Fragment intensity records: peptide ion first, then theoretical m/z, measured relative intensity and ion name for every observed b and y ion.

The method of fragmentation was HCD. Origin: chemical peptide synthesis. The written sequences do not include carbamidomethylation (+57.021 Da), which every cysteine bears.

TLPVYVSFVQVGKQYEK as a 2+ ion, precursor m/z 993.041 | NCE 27
147.11	2	y1+
215.14	4	b2+
276.16	2	y2+
312.19	3	b3+
411.26	3	b4+
439.22	2	y3+
567.28	3	y4+
574.32	3	b5+
673.39	4	b6+
695.37	1	y5+
706.38	2	y12++
752.39	7	y6+
760.42	1	b7+
787.91	7	y13++
851.46	5	y7+
885.97	100	y15++
942.52	1	y16++
979.52	6	y8+
1006.56	1	b9+
1078.59	6	y9+
1225.66	5	y10+
1312.69	13	y11+
1411.76	6	y12+
1574.82	3	y13+
1770.94	1	y15+

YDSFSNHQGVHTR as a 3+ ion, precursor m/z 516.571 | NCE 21
207.12	2	y3++
279.10	28	b2+
366.13	5	b3+
413.23	2	y3+
417.72	2	y7++
474.74	4	y8++
518.26	21	y9++
569.32	3	y5+
591.79	15	y10++
635.31	100	y11++
692.82	39	y12++
697.37	1	y6+

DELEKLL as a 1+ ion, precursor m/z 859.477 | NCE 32
245.08	100	b2+
358.16	79	b3+
373.28	33	y3+
487.20	50	b4+
502.32	12	y4+
615.30	15	b5+
728.38	98	b6+

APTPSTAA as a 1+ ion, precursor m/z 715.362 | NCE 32
161.09	2	y2+
169.10	8	b2+
262.14	9	y3+
270.14	13	b3+
349.17	3	y4+
446.22	100	y5+
454.23	5	b5+
547.27	10	y6+
555.28	6	b6+
626.31	10	b7+
644.33	6	y7+

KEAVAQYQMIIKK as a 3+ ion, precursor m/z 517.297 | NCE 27
147.11	24	y1+
250.15	7	b5++
251.19	2	y4++
258.14	7	b2+
275.21	34	y2+
314.18	16	b6++
316.71	11	y5++
329.18	6	b3+
380.74	12	y6++
388.29	31	y3+
395.71	15	b7++
428.25	30	b4+
459.74	14	b8++
462.27	32	y7++
499.29	55	b5+
501.38	45	y4+
525.26	10	b9++
526.30	9	y8++
561.82	22	y9++
581.80	4	b10++
611.35	13	y10++
627.35	92	b6+
632.42	100	y5+
646.87	55	y11++
702.39	14	b12++
711.39	88	y12++
760.47	52	y6+
790.41	28	b7+
918.47	11	b8+
923.54	35	y7+
1049.51	8	b9+
1051.60	3	y8+
1122.63	6	y9+
1162.59	5	b10+
1275.68	3	b11+

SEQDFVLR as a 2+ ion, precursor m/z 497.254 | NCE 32
175.12	24	y1+
217.08	30	b2+
267.67	5	y4++
288.20	30	y2+
345.14	4	b3+
387.27	28	y3+
460.17	4	b4+
534.34	58	y4+
649.37	68	y5+
777.43	100	y6+

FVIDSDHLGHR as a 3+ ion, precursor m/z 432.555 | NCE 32
175.12	98	y1+
247.14	29	b2+
310.17	55	y5++
312.18	13	y2+
367.69	7	y6++
369.20	100	y3+
411.20	63	y7++
468.72	91	y8++
482.28	70	y4+
525.26	87	y9++
574.79	14	y10++
619.34	58	y5+
734.37	24	y6+
821.40	41	y7+
936.43	69	y8+

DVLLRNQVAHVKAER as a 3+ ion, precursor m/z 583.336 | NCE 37
175.12	57	y1+
215.10	36	b2+
252.15	2	y4++
301.68	2	y5++
304.16	4	y2+
328.19	12	b3+
370.21	38	y6++
375.20	24	y3+
405.73	10	y7++
420.24	14	b7++
441.27	2	b4+
455.27	2	y8++
469.77	2	b8++
503.29	100	y4+
505.29	4	b9++
519.30	1	y9++
573.82	12	b10++
576.32	5	y10++
597.37	18	b5+
602.36	88	y5+
623.36	3	b11++
654.37	9	y11++
710.91	23	y12++
711.41	29	b6+
722.92	2	b13++
739.42	51	y6+
767.45	46	y13++
787.44	3	b14++
810.46	36	y7+
839.47	39	b7+
909.53	5	y8+
938.54	16	b8+
1009.58	52	b9+
1146.64	2	b10+
1151.63	2	y10+

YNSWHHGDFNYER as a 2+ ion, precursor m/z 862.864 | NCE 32
175.12	21	y1+
278.11	24	b2+
304.16	4	y2+
365.15	18	b3+
467.22	5	y3+
519.23	23	y8++
551.22	1	b4+
581.27	5	y4+
587.75	26	y9++
629.75	3	b10++
680.79	8	y10++
688.28	17	b5+
711.29	2	b11++
724.31	15	y11++
728.34	43	y5+
781.33	12	y12++
825.34	10	b6+
843.36	9	y6+
882.36	3	b7+
900.38	80	y7+
997.39	6	b8+
1037.44	100	y8+
1144.46	1	b9+
1174.50	35	y9+
1258.50	3	b10+
1360.58	4	y10+
1447.61	5	y11+
1550.61	2	b12+